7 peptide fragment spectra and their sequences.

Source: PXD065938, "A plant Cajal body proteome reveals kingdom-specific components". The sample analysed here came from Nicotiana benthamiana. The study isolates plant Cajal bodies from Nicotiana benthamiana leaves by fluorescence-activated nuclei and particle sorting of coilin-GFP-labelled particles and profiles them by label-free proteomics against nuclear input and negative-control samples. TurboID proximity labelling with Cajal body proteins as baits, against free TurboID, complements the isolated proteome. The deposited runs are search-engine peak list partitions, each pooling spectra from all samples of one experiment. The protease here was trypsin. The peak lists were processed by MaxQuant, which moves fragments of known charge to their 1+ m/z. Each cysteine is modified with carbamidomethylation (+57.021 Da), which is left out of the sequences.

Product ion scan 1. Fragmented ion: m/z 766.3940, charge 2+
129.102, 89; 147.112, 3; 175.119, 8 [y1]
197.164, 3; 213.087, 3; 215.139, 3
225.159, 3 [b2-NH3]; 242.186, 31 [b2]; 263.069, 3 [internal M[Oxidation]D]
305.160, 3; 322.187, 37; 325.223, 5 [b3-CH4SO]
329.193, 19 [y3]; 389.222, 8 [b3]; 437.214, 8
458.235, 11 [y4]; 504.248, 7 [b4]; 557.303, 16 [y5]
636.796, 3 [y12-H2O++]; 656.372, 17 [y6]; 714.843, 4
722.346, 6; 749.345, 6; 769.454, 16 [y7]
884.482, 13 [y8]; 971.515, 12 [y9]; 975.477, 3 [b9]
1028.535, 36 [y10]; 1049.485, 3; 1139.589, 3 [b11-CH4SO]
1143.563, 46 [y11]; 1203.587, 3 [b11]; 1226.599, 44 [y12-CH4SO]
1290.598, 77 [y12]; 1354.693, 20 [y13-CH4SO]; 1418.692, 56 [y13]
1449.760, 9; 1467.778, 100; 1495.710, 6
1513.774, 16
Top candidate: LKM[Oxidation]DGSDIVVEGPR (0.99)
Error: +1.5 ppm
Matched intensity: 61%

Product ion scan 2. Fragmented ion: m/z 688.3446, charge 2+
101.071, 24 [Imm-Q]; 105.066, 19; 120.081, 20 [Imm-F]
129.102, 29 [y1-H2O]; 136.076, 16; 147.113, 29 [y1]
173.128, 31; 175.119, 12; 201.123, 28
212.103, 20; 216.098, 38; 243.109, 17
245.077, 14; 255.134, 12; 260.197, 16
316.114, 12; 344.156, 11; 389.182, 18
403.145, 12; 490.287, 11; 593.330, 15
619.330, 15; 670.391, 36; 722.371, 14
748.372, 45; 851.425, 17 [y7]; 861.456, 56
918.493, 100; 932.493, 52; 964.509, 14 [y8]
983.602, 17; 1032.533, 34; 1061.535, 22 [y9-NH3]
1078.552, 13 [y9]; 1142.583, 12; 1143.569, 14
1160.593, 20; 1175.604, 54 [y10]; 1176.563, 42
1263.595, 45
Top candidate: EAPNLNDLQFSK (0.90)
Error: -2.4 ppm
Matched intensity: 22%

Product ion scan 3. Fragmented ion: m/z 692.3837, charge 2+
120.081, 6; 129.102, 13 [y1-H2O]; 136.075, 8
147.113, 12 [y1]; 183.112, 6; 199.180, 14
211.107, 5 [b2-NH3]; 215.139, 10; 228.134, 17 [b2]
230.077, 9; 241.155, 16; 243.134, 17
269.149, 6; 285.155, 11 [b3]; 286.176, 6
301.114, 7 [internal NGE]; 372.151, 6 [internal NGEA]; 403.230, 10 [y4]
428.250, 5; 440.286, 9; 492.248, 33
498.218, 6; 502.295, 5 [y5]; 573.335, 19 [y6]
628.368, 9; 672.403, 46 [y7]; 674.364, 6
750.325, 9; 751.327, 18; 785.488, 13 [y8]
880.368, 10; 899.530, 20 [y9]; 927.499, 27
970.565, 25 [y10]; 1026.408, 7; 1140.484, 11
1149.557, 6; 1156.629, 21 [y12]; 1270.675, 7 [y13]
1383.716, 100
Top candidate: INGEANIVAVNAAK (0.99)
Error: +0.8 ppm
Matched intensity: 40%

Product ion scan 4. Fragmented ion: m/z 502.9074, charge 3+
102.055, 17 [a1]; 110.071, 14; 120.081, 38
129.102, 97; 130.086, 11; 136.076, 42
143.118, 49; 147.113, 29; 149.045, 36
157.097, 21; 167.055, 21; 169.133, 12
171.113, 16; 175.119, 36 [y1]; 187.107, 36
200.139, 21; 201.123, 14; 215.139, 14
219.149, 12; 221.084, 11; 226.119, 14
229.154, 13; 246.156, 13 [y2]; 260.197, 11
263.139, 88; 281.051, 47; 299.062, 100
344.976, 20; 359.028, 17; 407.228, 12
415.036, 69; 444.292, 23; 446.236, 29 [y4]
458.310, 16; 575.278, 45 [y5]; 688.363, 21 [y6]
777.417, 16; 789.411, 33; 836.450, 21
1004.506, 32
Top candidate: EKM[Oxidation]DLDALEAEAR (0.90)
Error: -1.9 ppm
Matched intensity: 13%

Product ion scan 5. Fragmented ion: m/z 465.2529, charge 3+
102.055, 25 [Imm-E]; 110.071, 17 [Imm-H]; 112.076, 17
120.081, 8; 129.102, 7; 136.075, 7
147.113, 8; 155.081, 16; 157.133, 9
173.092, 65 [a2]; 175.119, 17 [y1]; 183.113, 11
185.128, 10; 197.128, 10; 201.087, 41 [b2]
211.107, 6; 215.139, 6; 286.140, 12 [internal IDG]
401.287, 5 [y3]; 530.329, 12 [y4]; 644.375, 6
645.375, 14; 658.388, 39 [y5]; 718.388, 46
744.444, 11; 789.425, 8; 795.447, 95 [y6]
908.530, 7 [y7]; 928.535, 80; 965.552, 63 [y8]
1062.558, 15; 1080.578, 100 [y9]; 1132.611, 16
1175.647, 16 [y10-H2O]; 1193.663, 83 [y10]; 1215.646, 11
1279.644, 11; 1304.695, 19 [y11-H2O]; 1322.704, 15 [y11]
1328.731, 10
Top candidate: AEIDGLHQELLR (0.99)
Error: +0.5 ppm
Matched intensity: 65%

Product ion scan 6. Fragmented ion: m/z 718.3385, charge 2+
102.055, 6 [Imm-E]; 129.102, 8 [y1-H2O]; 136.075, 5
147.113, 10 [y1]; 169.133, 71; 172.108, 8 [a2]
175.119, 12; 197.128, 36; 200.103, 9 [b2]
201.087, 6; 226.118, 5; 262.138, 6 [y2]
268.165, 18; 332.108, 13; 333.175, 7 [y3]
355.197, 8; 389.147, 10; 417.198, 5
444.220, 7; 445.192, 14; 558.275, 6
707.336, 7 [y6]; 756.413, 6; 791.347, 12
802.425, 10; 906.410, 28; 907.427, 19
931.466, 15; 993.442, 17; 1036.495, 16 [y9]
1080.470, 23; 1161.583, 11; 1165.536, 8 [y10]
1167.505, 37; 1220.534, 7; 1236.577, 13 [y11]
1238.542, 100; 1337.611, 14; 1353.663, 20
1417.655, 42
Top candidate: QAAEESLM[Oxidation]NLADK (0.90)
Error: -2.5 ppm
Matched intensity: 14%

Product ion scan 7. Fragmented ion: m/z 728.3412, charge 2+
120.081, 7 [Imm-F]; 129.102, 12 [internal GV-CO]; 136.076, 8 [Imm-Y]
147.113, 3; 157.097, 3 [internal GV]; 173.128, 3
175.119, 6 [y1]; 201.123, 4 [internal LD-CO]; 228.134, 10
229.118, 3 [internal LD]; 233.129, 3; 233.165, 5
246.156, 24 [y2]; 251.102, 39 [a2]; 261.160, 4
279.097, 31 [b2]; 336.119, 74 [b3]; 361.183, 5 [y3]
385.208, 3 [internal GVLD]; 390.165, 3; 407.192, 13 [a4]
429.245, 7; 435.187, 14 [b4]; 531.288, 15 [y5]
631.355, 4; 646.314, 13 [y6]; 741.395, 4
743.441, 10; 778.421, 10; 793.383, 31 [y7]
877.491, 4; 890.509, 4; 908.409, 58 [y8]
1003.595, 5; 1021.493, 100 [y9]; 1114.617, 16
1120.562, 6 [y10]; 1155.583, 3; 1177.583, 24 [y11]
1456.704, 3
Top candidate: DYGVLDFDAVDAR (0.99)
Error: +0.1 ppm
Matched intensity: 83%